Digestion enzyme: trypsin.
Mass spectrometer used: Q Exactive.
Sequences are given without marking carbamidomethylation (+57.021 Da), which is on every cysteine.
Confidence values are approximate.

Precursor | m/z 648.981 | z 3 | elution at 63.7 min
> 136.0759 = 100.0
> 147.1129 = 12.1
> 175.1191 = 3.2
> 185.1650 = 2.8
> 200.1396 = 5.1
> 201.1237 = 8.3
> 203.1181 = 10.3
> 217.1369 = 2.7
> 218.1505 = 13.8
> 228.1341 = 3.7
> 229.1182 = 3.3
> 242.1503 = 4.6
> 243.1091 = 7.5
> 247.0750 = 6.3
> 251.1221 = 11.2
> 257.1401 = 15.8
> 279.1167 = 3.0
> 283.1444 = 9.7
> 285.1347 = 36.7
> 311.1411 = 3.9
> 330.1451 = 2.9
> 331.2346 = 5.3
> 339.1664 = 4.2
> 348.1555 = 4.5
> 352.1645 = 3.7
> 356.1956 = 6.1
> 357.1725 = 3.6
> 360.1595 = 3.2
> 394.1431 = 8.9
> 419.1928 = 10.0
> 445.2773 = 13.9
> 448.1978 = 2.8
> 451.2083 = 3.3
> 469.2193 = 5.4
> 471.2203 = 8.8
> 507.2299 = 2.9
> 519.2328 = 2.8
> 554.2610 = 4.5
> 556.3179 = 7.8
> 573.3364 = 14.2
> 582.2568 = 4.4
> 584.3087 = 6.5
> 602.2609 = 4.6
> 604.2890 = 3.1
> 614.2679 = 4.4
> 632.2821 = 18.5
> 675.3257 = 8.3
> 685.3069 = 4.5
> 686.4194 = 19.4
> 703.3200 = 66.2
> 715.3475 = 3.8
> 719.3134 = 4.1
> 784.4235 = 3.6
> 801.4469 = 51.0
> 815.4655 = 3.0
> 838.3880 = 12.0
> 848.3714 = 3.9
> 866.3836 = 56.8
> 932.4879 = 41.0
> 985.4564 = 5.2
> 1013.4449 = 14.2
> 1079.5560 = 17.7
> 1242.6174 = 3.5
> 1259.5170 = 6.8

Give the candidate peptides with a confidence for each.
HFPSYAYFMDLQNIAK (99%)

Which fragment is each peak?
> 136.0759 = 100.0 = imm Y
> 147.1129 = 12.1 = y1
> 175.1191 = 3.2 = ?
> 185.1650 = 2.8 = ?
> 200.1396 = 5.1 = y2-18
> 201.1237 = 8.3 = y2-17
> 203.1181 = 10.3 = ?
> 217.1369 = 2.7 = ?
> 218.1505 = 13.8 = y2
> 228.1341 = 3.7 = NI internal
> 229.1182 = 3.3 = DL internal
> 242.1503 = 4.6 = LQ internal
> 243.1091 = 7.5 = QN internal
> 247.0750 = 6.3 = MD internal
> 251.1221 = 11.2 = FM-28 internal
> 257.1401 = 15.8 = a2
> 279.1167 = 3.0 = FM internal
> 283.1444 = 9.7 = YF-28 internal
> 285.1347 = 36.7 = b2
> 311.1411 = 3.9 = YF internal
> 330.1451 = 2.9 = PSY-18 internal
> 331.2346 = 5.3 = y3
> 339.1664 = 4.2 = ?
> 348.1555 = 4.5 = PSY internal
> 352.1645 = 3.7 = b6(2+)
> 356.1956 = 6.1 = LQN internal
> 357.1725 = 3.6 = DLQ internal
> 360.1595 = 3.2 = MDL internal
> 394.1431 = 8.9 = FMD internal
> 419.1928 = 10.0 = PSYA internal
> 445.2773 = 13.9 = y4
> 448.1978 = 2.8 = ?
> 451.2083 = 3.3 = b4-18
> 469.2193 = 5.4 = b4
> 471.2203 = 8.8 = DLQN internal
> 507.2299 = 2.9 = b8(2+)
> 519.2328 = 2.8 = ?
> 554.2610 = 4.5 = ?
> 556.3179 = 7.8 = ?
> 573.3364 = 14.2 = y5
> 582.2568 = 4.4 = PSYAY internal
> 584.3087 = 6.5 = ?
> 602.2609 = 4.6 = ?
> 604.2890 = 3.1 = a5
> 614.2679 = 4.4 = b5-18
> 632.2821 = 18.5 = b5
> 675.3257 = 8.3 = a6
> 685.3069 = 4.5 = b6-18
> 686.4194 = 19.4 = y6
> 703.3200 = 66.2 = b6
> 715.3475 = 3.8 = ?
> 719.3134 = 4.1 = ?
> 784.4235 = 3.6 = y7-17
> 801.4469 = 51.0 = y7
> 815.4655 = 3.0 = ?
> 838.3880 = 12.0 = a7
> 848.3714 = 3.9 = b7-18
> 866.3836 = 56.8 = b7
> 932.4879 = 41.0 = y8
> 985.4564 = 5.2 = a8
> 1013.4449 = 14.2 = b8
> 1079.5560 = 17.7 = y9
> 1242.6174 = 3.5 = y10
> 1259.5170 = 6.8 = b10

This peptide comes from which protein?
Deacetylase (GPY51_15930, A0A6L9JRF8), residues 180 to 195.

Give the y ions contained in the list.
y1, y2, y3, y4, y5, y6, y7, y8, y9 and y10.

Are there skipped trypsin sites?
No missed sites.

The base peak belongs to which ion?
The ion imm Y accounts for m/z 136.0759: the immonium ion of tyrosine.